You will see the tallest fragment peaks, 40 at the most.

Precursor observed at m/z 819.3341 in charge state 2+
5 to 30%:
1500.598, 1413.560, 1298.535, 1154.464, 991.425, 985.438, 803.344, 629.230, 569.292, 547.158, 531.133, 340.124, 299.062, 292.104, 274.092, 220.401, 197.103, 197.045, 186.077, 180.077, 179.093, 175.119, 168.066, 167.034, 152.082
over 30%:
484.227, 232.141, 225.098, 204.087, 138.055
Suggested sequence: HSDGSYSTFGDHDGR, very strong
Precursor mass error: +2.1 ppm
Source protein: Pregnancy zone protein (LOC100061763, F6REX3)
Residues: 1026-1040
Stretches of unproven order: G4-Y6, S7-T8, F9-D11, H12-D13
Annotated peaks: 175.119 y1; 197.103 a2; 225.098 b2; 232.141 y2; 340.124 b3; 484.227 y4; 629.230 b6-H2O; 803.344 y7; 991.425 y9; 1298.535 y12; 1413.560 y13; 1500.598 y14

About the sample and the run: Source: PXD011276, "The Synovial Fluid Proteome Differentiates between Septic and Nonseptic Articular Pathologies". In terms of species, the sample is from Equus caballus. Sample details: material: synovial fluid; health: healthy; collection: post mortem, abattoir; extract: ProteoMiner low-abundance protein enrichment, on-bead tryptic digest. The digest was prepared with trypsin. The peptides were measured on Q Exactive.